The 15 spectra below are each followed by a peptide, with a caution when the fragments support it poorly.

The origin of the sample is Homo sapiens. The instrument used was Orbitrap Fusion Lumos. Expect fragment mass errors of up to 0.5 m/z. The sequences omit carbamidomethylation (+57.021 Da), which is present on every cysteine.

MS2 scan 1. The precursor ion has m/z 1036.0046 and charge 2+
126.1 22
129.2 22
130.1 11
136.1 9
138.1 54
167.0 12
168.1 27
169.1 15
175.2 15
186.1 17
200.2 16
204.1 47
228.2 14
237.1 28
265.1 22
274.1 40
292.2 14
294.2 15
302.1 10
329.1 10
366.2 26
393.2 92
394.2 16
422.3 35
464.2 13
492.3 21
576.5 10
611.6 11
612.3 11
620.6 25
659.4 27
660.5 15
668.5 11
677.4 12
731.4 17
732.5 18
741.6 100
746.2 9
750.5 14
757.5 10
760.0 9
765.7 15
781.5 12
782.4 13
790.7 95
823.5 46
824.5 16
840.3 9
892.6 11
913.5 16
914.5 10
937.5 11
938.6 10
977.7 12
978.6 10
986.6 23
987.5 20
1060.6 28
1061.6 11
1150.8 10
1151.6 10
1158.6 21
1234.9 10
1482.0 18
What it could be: no peptide assigned

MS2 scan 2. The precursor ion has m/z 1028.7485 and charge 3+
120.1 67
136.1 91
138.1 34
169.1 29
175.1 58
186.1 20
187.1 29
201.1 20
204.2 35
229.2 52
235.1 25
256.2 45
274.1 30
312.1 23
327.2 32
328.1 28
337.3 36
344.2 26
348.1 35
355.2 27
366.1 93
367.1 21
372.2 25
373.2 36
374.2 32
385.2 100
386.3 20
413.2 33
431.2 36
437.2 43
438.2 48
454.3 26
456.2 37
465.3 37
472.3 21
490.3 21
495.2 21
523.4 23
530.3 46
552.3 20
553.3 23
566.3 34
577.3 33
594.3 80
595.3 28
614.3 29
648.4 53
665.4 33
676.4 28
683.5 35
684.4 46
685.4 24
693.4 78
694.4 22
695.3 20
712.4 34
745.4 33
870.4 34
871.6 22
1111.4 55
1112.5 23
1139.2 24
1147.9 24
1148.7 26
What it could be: unassigned

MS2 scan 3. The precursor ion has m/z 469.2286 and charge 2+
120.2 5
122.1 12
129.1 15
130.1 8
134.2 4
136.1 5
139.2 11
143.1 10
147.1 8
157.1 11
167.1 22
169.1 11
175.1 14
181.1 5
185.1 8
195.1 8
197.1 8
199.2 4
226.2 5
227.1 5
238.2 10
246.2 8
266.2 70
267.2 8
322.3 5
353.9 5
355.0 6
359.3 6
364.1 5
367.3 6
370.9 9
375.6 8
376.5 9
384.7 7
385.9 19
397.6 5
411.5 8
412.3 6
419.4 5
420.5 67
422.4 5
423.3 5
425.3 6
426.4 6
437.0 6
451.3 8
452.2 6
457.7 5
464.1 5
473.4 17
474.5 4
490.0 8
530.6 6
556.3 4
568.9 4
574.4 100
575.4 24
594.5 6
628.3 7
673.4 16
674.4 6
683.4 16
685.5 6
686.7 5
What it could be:
* S(ph)PVTNIAR - secure
Modifications: phosphorylation on S1 | Formula: C36H65N12O15P | Error: -0.4 ppm | Protein: AP-2 complex subunit mu (AP2M1, Q96CW1) | Residues the ladder does not order: none
Ions assigned: 574.4 is y5; 266.2 is b3-H3PO4; 420.5 is precursor-H3PO4 2+; 575.4 is y5 isotope; 167.1 is b2-H3PO4; 385.9 is y7 2+; 473.4 is y4; 673.4 is y6; 175.1 is y1; 157.1 is y1-H2O; 246.2 is y2; 367.3 is b4-H3PO4; 359.3 is y3; 594.5 is b6-H3PO4; 364.1 is b3; 556.3 is y5-H2O; 474.5 is y4 isotope

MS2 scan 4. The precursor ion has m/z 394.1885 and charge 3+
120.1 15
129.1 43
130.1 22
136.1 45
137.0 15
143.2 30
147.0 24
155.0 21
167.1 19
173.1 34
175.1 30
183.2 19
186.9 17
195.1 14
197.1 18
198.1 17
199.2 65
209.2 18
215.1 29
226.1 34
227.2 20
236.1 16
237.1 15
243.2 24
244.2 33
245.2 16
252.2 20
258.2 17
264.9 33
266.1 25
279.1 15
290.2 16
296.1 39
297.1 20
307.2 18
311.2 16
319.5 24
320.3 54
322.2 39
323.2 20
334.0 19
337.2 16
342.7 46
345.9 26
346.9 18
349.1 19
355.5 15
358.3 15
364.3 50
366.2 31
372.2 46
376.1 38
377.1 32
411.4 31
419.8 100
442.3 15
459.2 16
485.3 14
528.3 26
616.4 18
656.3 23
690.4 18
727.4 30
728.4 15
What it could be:
* LLEAQS(ph)HFR - secure
Modifications: phosphorylation on S6 | Formula: C49H78N15O17P | Error: -0.1 ppm | Protein: Spectrin alpha chain, non-erythrocytic 1 (SPTAN1, Q13813) | Residues the ladder does not order: L1-S6
Ions assigned: 199.2 is a2; 364.3 is y6-H3PO4 2+; 322.2 is y2; 175.1 is y1; 528.3 is y4-H3PO4; 656.3 is y5-H3PO4; 209.2 is b2-H2O; 459.2 is y3; 120.1 is imm(F)

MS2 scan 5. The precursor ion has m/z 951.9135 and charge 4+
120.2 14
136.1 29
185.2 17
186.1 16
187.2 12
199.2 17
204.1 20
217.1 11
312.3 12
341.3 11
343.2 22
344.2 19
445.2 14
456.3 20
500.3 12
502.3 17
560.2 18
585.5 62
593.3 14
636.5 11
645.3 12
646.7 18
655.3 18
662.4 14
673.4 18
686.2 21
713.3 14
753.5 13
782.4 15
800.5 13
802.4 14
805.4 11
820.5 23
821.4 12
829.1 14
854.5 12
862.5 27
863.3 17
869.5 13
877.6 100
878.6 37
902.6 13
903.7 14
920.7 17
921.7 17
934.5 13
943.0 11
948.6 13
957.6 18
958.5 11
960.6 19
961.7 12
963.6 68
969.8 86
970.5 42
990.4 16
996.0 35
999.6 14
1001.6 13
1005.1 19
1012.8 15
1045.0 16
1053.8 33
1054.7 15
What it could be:
* DTLDDLFPNEDEQS(ph)PAPSPGGGDVSGQHGGYEIPAR - probable
* DTLDDLFPNEDEQSPAPS(ph)PGGGDVSGQHGGYEIPAR - outside chance
Same sequence; the site is what is uncertain.
Modifications: phosphorylation on S14 | Formula: C158H235N44O64P | Error: +0.6 ppm | Protein: Kinesin light chain 2 (KLC2, Q9H0B6) | Residues the ladder does not order: D1-T2, L3-D4, N9-S14, P17-S18, G21-V24, S25-Q27, G30-E32, P34-R36
Ions assigned, assuming the first: 877.6 is y18 2+; 969.8 is y20 2+; 963.6 is y28 3+; 585.5 is y5 or y18 3+; 996.0 is y29 3+ or y21-H2O 2+; 1053.8 is y22 2+; 136.1 is imm(Y); 862.5 is y8; 820.5 is b7; 343.2 is y3; 456.3 is y4; 1005.1 is y21 2+; 673.4 is b6; 655.3 is b6-H2O; 560.2 is b5; 199.2 is b2-H2O; 829.1 is y17 2+; 999.6 is y9; 802.4 is b7-H2O; 120.2 is imm(F); 445.2 is b4; 800.5 is y16 2+; 821.4 is b7 isotope; 312.3 is b3-H2O; 500.3 is y9 2+; 645.3 is a6; 636.5 is y12 2+; 217.1 is b2; 805.4 is y7

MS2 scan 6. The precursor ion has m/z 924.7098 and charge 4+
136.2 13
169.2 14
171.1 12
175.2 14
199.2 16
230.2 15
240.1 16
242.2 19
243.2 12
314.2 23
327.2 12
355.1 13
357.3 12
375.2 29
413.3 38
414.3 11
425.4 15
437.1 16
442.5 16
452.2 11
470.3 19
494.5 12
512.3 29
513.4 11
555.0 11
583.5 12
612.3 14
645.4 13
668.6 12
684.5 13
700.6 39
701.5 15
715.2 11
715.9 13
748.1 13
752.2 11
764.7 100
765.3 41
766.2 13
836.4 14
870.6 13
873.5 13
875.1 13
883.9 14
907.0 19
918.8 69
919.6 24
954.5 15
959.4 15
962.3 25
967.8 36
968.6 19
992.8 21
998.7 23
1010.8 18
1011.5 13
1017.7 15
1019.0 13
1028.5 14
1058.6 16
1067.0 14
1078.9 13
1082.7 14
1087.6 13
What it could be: unidentified

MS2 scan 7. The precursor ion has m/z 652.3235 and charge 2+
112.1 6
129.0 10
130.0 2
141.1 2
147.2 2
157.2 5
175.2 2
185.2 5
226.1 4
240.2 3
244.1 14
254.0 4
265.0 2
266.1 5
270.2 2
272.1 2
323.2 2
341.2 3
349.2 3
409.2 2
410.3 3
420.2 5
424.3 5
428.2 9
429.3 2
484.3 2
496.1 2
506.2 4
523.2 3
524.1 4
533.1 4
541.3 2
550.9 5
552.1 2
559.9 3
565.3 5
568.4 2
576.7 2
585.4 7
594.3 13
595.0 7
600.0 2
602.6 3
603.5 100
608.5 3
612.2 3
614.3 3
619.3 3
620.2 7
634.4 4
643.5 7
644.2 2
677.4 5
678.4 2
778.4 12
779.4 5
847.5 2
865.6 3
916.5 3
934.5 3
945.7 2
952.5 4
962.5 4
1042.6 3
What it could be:
* RLPSSPAS(ph)PSPK - probable
Modifications: phosphorylation on S8 | Formula: C53H91N16O20P | Error: -0.7 ppm | Residues the ladder does not order: R1-L2, P3-S5, P6-S8, P9-S10
Ions assigned: 603.5 is precursor-H3PO4 2+; 244.1 is y2; 778.4 is b8-H3PO4; 129.0 is a1 or y1-H2O; 428.2 is y4; 779.4 is b8-H3PO4 isotope; 226.1 is y2-H2O; 962.5 is b10-H3PO4; 524.1 is b5-NH3; 410.3 is y4-H2O; 1042.6 is b10-H2O; 349.2 is b3-H2O; 523.2 is b5-H2O; 270.2 is b2; 147.2 is y1; 541.3 is b5; 568.4 is y6-H3PO4; 429.3 is y4 isotope

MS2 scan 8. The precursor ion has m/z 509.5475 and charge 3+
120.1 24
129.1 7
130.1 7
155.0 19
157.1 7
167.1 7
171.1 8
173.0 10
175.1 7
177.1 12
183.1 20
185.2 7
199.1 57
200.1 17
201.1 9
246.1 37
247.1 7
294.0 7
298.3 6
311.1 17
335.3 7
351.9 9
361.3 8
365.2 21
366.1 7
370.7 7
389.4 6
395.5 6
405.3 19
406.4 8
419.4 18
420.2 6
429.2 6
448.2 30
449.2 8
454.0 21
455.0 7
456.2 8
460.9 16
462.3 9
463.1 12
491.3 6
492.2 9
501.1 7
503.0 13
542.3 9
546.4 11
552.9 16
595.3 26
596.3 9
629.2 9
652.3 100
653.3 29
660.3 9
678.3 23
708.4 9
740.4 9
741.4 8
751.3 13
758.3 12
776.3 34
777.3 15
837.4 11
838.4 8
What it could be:
* S(ph)HSAPSEVGFSDAR - favoured
* SHS(ph)APSEVGFSDAR - outside chance
Same sequence; the site is what is uncertain.
Protein: Leucine zipper protein 1 (LUZP1, Q86V48)
Ions assigned, assuming the first: 652.3 is y6; 246.1 is y2; 776.3 is b7; 448.2 is y4; 653.3 is y6 isotope; 595.3 is y5; 120.1 is imm(F); 678.3 is b7-H3PO4; 365.2 is b4-H3PO4; 183.1 is b4-H3PO4 2+; 777.3 is b7 isotope; 751.3 is y7; 463.1 is b4; 462.3 is b5-H3PO4; 596.3 is y5 isotope; 629.2 is b6-H2O; 361.3 is y3; 449.2 is y4 isotope; 175.1 is y1; 157.1 is y1-H2O; 366.1 is b4-H3PO4 isotope; 429.2 is b8-H2O 2+; 389.4 is b8-H3PO4 2+; 491.3 is b10-H3PO4 2+; 298.3 is y5 2+

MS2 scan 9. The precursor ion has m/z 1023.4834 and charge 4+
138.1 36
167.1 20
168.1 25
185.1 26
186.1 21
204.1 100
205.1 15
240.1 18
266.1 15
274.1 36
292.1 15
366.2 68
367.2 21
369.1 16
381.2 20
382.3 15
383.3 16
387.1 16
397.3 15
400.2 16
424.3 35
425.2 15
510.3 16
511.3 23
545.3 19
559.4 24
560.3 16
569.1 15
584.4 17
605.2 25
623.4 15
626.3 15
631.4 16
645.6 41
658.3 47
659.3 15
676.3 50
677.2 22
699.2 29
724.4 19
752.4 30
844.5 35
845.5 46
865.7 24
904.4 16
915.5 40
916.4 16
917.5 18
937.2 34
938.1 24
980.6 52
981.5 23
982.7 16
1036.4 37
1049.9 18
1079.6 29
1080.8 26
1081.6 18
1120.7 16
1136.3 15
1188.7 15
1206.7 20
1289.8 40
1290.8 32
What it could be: unassigned

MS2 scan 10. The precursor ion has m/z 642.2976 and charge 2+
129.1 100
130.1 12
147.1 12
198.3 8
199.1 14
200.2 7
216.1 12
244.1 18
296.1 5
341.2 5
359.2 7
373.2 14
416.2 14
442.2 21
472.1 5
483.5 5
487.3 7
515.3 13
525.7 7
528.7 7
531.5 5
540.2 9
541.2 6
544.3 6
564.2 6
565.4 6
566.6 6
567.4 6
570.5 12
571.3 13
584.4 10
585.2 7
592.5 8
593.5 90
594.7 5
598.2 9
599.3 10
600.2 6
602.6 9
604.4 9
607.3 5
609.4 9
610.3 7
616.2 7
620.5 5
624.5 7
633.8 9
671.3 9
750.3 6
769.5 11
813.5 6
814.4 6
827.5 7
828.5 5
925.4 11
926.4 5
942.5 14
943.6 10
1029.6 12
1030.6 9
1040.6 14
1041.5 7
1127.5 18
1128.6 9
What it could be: unassigned

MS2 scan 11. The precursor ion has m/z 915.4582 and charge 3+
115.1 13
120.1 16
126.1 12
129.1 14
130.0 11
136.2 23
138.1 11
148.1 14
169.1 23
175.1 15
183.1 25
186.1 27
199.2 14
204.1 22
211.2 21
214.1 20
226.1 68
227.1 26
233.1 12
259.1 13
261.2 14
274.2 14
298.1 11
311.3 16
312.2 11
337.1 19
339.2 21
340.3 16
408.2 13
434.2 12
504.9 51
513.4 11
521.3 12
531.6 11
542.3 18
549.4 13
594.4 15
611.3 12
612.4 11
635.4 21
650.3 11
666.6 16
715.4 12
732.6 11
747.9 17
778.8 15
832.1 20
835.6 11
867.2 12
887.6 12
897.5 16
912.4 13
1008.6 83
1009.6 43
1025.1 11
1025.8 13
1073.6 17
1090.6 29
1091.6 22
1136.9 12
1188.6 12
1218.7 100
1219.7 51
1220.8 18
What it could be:
* NVSQLS(ph)PDGPLPQLPLPYINSSATR - probable
* NVS(ph)QLSPDGPLPQLPLPYINSSATR - outside chance
Same sequence; the site is what is uncertain.
Modifications: phosphorylation on S6 | Formula: C118H191N32O41P | Error: -2.0 ppm | Protein: Trafficking protein particle complex subunit 8 (TRAPPC8, Q9Y2L5) | Residues the ladder does not order: N1-V2, S3-L5, S6-P10, P12-Q13, P15-L16, P17-I19, S22-T24
Ions assigned, assuming the first: 1218.7 is y11; 1008.6 is y9; 1219.7 is y11 isotope; 504.9 is y9 2+; 1009.6 is y9 isotope; 1090.6 is b11-H3PO4; 186.1 is a2; 136.2 is imm(Y); 1091.6 is b11-H3PO4 isotope; 635.4 is y6; 214.1 is b2; 542.3 is b5; 666.6 is y12 2+; 175.1 is y1; 594.4 is b12-H3PO4 2+; 261.2 is y5 2+; 521.3 is y5; 1188.6 is b11; 611.3 is b6-H3PO4; 434.2 is y4; 835.6 is y15 2+

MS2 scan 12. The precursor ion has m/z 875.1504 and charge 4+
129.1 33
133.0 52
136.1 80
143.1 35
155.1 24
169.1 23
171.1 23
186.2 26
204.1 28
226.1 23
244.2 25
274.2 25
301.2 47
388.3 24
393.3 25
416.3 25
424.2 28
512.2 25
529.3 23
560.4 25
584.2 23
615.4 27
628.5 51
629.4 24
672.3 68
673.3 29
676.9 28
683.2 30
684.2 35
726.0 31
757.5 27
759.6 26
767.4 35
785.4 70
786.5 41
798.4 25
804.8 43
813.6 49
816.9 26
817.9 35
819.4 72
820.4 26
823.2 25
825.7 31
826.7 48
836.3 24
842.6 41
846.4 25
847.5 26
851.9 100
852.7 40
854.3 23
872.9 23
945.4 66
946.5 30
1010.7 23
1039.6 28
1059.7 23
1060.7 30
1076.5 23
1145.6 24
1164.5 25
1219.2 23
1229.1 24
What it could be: none found

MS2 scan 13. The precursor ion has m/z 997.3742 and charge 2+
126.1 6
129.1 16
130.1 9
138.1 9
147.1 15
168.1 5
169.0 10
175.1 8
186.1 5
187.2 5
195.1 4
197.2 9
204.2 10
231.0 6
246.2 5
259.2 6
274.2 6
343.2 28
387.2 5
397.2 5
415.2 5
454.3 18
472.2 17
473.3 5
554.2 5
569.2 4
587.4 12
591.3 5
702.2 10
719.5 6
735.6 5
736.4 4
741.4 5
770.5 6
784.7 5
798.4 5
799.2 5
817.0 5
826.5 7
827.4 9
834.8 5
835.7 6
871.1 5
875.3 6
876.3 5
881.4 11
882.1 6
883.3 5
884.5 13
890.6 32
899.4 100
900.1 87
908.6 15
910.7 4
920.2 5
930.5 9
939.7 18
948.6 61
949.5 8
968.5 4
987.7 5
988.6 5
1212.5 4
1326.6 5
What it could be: unidentified

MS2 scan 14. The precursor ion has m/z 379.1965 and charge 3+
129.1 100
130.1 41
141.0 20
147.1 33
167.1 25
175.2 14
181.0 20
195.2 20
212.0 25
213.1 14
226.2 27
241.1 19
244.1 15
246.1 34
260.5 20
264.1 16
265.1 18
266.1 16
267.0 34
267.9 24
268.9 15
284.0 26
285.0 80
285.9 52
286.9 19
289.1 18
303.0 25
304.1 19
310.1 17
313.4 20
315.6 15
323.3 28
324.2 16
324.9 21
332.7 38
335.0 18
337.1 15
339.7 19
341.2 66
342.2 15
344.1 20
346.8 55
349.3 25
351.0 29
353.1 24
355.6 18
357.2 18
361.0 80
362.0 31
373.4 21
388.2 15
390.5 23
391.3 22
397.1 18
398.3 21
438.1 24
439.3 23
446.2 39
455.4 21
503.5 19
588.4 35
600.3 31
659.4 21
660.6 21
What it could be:
* KET(ph)PPKEVK - secure
Modifications: phosphorylation on T3 | Formula: C47H83N12O18P | Error: -0.8 ppm | Protein: Microtubule-associated protein 1B (MAP1B, P46821) | Residues the ladder does not order: K1-T3, P5-E7
Ions assigned: 129.1 is y1-H2O; 341.2 is b3-H3PO4; 346.8 is precursor-H3PO4 3+; 446.2 is b7 2+ or b8-H3PO4 2+; 246.1 is y2; 147.1 is y1; 600.3 is y5; 349.3 is y6 2+; 373.4 is precursor-H2O 3+

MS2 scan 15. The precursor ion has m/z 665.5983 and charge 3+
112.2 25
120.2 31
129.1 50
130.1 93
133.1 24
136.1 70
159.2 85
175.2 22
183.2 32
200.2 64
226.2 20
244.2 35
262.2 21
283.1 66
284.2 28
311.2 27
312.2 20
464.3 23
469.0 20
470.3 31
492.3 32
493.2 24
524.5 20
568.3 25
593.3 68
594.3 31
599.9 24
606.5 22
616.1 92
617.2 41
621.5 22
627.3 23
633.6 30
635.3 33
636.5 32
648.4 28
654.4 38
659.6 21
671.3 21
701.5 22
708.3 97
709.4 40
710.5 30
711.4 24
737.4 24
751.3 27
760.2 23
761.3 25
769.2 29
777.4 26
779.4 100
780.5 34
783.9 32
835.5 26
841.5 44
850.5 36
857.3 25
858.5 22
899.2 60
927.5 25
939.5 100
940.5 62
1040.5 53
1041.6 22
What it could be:
* KS(ph)PSSDSWTCADTSTER - uncertain
* KSPSS(ph)DSWTCADTSTER - outside chance
* KSPS(ph)SDSWTCADTSTER - outside chance
* KSPSSDS(ph)WTCADTSTER - outside chance
Same sequence; the site is what is uncertain.
Protein: ADP-ribosylation factor GTPase-activating protein 1 (ARFGAP1, Q8N6T3)
Ions assigned, assuming the first: 779.4 is y7; 939.5 is y8; 708.3 is y6; 159.2 is imm(W); 593.3 is y5; 940.5 is y8 isotope; 1040.5 is y9; 709.4 is y6 isotope; 850.5 is y15 2+; 780.5 is y7 isotope; 492.3 is y4; 470.3 is y8 2+; 594.3 is y5 isotope; 769.2 is b7; 648.4 is y11-H2O 2+; 751.3 is b7-H2O; 761.3 is y7-H2O; 599.9 is b10-H2O 2+; 1041.6 is y9 isotope; 175.2 is y1; 671.3 is b7-H3PO4